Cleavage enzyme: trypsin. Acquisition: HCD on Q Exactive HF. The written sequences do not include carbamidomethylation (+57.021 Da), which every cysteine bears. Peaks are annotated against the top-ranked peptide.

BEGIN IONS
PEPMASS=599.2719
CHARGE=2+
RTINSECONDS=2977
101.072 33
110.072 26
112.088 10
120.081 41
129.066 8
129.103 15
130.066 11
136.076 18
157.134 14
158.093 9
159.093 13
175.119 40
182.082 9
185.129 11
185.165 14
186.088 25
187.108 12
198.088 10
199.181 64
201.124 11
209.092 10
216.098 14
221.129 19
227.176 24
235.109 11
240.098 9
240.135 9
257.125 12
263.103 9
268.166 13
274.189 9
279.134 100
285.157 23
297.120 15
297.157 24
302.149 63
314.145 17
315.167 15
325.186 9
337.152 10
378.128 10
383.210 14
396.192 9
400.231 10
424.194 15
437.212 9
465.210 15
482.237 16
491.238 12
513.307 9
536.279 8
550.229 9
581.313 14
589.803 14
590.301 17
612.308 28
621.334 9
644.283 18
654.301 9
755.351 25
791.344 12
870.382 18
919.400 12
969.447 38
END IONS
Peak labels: 182.08 -> y1 +Y | 279.13 -> y2 +P | 216.10 -> b3 +GSA | 424.19 -> b5 +AH | 644.28 -> b7 +GY | 791.34 -> b8 +F | 919.40 -> b9 +Q | 198.09 -> b3-H2O | 101.07 -> Imm-Q | 110.07 -> Imm-H | 120.08 -> Imm-F | 136.08 -> Imm-Y
Call: GSAAHGYFQPY
Probability: 99%
PTMs: none
Elemental formula: C56H72N14O16
Calculated monoisotopic mass: 1196.5251 Da
Cleavages seen: 6 of 10
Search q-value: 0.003
Residues whose order the peaks leave open: G1-A3, A4-H5, G6-Y7